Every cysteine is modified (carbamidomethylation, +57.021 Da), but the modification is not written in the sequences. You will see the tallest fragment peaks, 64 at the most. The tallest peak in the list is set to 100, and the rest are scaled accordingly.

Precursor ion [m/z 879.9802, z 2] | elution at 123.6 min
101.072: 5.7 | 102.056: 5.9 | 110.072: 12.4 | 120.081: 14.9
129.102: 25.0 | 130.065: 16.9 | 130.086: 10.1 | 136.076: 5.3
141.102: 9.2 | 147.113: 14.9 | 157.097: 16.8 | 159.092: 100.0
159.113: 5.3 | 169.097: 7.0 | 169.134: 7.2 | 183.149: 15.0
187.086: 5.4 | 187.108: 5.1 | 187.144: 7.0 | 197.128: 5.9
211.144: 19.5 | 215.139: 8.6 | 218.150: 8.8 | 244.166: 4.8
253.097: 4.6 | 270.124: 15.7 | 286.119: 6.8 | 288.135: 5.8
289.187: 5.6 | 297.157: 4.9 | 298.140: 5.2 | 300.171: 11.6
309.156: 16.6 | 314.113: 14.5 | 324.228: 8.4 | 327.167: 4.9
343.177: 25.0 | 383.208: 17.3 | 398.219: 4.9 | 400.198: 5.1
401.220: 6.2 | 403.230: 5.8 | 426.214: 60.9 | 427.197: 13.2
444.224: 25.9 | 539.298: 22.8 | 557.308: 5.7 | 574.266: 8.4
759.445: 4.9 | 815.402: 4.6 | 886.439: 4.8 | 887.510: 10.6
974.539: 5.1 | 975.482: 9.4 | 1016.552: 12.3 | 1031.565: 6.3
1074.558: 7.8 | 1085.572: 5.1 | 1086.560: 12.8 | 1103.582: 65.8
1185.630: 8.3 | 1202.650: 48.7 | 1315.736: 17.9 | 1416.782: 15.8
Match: [+43.0058]-LWTLVSEQTRVNAAK (confident)
Formula: C77H127N23O24
Theoretical neutral mass: 1757.9424 Da
Error: +1.9 ppm
Bonds covered: 12 of 14
Protein's organism: Homo sapiens
Order not shown by the fragments: T9-V11
Annotated peaks: y1 = 147.113 | y2 = 218.150 | y3 = 289.187 | y4 = 403.230 | y7 = 759.445 | y8 = 887.510 | y9 = 1016.552 | y10 = 1103.582 | y11 = 1202.650 | y12 = 1315.736 | y13 = 1416.782 | b1 = 157.097 | b2 = 343.177 | b3 = 444.224 | b4 = 557.308 | y1-NH3 = 130.086 | y10-H2O = 1085.572 | y10-NH3 = 1086.560 | y11-NH3 = 1185.630 | b3-H2O = 426.214 | b4-H2O = 539.298 | a1 = 129.102 | int. VS-CO = 159.113 | int. VS-H2O = 169.097 | int. VS = 187.108 | int. TL-CO = 187.144 | int. TL-H2O = 197.128 | int. TL = 215.139 | int. WT-H2O = 270.124 | int. WT = 288.135 | int. WTL-H2O = 383.208 | int. WTL = 401.220 | imm(Q) = 101.072 | imm(E) = 102.056 | imm(W) = 159.092

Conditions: Sample species: Homo sapiens. Sample details: material: cells; method: Q Exactive LC-MS/MS. Fragmentation: HCD.